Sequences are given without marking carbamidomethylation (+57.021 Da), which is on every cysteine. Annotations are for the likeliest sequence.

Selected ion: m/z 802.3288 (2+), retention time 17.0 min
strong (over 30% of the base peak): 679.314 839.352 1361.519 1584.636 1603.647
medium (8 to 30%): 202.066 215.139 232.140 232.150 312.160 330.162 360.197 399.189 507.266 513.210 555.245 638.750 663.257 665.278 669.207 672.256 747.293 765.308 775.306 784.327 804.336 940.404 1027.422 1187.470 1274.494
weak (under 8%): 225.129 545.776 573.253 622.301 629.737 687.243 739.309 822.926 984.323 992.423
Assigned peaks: [(215.139, "a2"), (232.140, "y2"), (312.160, "b3-18"), (330.162, "b3"), (360.197, "y3"), (399.189, "b4-18"), (507.266, "y4"), (622.301, "y5"), (672.256, "y12-18^2+"), (679.314, "y6"), (747.293, "b7-18"), (765.308, "b7"), (839.352, "y7"), (940.404, "y8"), (1027.422, "y9"), (1187.470, "y10"), (1274.494, "y11"), (1361.519, "y12"), (1603.647, "precursor")]
Peptide call: EISSCSTCGDFQGR - 99%
Modified residues: only the fixed ones; Formula: C62H98N20O26S2; Intensity explained: 71%; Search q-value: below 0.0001; Precursor neutral mass: 1602.643 Da; Stretches of unproven order: E1-I2, G13-R14

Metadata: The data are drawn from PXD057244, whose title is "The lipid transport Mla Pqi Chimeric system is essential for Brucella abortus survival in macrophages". The sample was taken from Brucella abortus. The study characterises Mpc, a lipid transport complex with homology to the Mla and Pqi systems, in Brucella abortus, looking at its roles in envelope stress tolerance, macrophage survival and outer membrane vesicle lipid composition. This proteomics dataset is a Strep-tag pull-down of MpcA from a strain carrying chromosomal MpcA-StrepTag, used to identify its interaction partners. Sample conditions: material: cell lysate; extract: Strep-tag affinity pull-down of MpcA (MagStrep XT beads). The digestion used trypsin. Data were collected on timsTOF Pro.